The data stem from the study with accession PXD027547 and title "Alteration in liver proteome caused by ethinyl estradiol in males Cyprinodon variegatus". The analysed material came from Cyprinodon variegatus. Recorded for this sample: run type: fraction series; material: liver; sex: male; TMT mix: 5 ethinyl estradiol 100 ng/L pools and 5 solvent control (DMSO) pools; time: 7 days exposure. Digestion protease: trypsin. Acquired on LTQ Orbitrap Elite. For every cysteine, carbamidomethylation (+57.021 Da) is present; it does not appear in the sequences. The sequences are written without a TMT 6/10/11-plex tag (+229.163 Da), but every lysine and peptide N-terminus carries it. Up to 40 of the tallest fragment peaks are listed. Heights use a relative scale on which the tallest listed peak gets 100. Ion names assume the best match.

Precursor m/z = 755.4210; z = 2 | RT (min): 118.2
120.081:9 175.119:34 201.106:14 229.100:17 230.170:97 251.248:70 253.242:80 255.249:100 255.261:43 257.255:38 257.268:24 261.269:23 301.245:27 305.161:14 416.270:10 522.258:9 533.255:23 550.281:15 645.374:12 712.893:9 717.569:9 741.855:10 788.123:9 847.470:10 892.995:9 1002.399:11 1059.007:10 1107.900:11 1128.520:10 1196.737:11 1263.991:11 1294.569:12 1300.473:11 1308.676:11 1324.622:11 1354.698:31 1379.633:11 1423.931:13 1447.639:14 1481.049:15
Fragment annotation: y1 at 175.119; y4 at 550.281; b2 at 416.270; b4 at 645.374; b6 at 847.470; y2-NH3 at 305.161; y4-NH3 at 533.255; a1 at 301.245; immonium F at 120.081; intact tag at 230.170
Suggested sequence: VSTQTTLPMFR
Probability correct: 99%
Lower-ranked matches: none close
Modified residues: only the fixed ones
Chemical formula: C64[13C]4H113N16[15N]O19S
Mass error: +3.3 ppm
Matched intensity: 28%
Bonds covered: 5 of 10
Protein match: Sorting nexin-1 (A0A3Q2CTD2)
Position in protein: 384-394
Organism: Cyprinodon variegatus